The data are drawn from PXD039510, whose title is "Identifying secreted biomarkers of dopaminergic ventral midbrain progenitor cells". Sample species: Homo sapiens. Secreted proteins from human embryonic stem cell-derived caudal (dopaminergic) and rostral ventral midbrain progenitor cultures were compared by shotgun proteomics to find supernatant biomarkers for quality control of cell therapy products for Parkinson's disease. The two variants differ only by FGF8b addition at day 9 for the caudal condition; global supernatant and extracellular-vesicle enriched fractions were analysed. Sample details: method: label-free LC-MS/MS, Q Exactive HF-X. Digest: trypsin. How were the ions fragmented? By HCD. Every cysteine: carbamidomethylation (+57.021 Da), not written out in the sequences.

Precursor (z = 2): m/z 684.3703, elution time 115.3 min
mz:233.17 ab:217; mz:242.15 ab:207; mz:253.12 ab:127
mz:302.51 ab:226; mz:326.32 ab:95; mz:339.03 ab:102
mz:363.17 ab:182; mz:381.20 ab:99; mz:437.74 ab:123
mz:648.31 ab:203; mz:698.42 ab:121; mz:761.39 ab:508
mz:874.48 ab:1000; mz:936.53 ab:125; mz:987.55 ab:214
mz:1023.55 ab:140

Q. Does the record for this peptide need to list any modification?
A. The answer is no.

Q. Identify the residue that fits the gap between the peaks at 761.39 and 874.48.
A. The difference is 113.09, which corresponds to leucine or isoleucine (L/I), residue mass 113.08.

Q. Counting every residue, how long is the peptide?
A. It has 13 residues.

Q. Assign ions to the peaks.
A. {"LQ internal": 242.15, "y2": 253.12, "b4": 363.17, "b8²⁺": 381.20, "b9²⁺": 437.74, "b7": 648.31, "b8": 761.39, "b9": 874.48, "b10": 987.55}

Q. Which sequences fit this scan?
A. HGPAVADLLLQAY 99%

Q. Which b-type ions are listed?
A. b4, b7, b8, b9 and b10.

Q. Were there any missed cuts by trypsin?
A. No missed sites.

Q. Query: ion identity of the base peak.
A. The m/z 874.48 peak is b9, meaning the first 9 residues (HGPAVADLL), charge 1+.

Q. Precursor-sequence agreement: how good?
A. That is an error of +1.1 ppm, since the calculated m/z is 684.3695.